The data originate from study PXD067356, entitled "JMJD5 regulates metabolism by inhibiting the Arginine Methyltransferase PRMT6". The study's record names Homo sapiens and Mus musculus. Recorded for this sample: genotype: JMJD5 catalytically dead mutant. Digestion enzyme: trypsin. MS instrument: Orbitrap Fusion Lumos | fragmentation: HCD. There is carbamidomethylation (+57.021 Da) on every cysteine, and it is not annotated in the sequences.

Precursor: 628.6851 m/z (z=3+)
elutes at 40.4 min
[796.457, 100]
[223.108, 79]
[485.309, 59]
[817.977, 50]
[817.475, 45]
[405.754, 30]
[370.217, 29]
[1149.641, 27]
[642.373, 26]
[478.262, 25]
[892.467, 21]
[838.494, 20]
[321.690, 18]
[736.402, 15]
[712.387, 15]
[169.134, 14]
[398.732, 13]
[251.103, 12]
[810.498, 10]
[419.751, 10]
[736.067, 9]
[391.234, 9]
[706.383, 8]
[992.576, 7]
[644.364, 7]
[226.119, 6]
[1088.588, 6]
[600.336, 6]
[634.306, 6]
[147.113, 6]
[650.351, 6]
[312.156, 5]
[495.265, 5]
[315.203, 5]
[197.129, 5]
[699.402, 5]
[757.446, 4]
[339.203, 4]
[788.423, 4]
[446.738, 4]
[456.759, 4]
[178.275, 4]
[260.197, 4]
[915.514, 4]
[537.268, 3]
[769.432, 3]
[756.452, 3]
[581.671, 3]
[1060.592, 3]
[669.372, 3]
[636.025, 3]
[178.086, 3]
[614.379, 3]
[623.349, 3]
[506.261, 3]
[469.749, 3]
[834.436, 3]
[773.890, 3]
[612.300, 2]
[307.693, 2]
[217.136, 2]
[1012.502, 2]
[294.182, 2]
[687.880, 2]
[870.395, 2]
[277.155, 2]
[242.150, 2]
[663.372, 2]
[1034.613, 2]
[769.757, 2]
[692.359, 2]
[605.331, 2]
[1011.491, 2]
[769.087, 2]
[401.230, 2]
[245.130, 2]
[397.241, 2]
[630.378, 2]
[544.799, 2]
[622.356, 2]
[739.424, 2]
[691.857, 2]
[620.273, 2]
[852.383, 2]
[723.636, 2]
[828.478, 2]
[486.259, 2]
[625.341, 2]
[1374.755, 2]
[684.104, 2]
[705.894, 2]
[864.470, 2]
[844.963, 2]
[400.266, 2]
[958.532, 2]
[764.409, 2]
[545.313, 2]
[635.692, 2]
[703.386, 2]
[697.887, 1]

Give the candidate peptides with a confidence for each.
1. SYPFRIQPVPVDPQIK - 0.99

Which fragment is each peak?
y_1 (147.113) | y_2 (260.197) | y_4 (485.309) | y_5 (600.336) | y_6 (699.402) | y_7 (796.457) | y_7++ (398.732) | y_9 (992.576) | y_14++ (817.475) | b_2 (251.103) | b_6 (764.409) | b_7 (892.467) | b_7++ (446.738) | b_8++ (495.265) | b_9 (1088.588) | b_9++ (544.799) | b_8-H2O++ (486.259) | b_12-NH3++ (691.857) | a_2 (223.108) | a_7 (864.470) | a_9 (1060.592) | PV-CO internal (169.134) | PV internal (197.129) | PF-CO internal (217.136) | QP internal (226.119) | IQ internal (242.150) | PF internal (245.130) | PVP internal (294.182) | PVD internal (312.156) | IQP internal (339.203) | PFR internal (401.230) | PVDPQ internal (537.268) | PVPVDP internal (605.331) | PFRIQ internal (642.373) | PVDPQI internal (650.351) | PFRIQP internal (739.424) | b_12-NH3++ iso1 (692.359) | y_14++ iso1 (817.977)

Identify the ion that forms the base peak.
m/z 796.457 is y_7: the last 7 residues (PVDPQIK), charge 1+.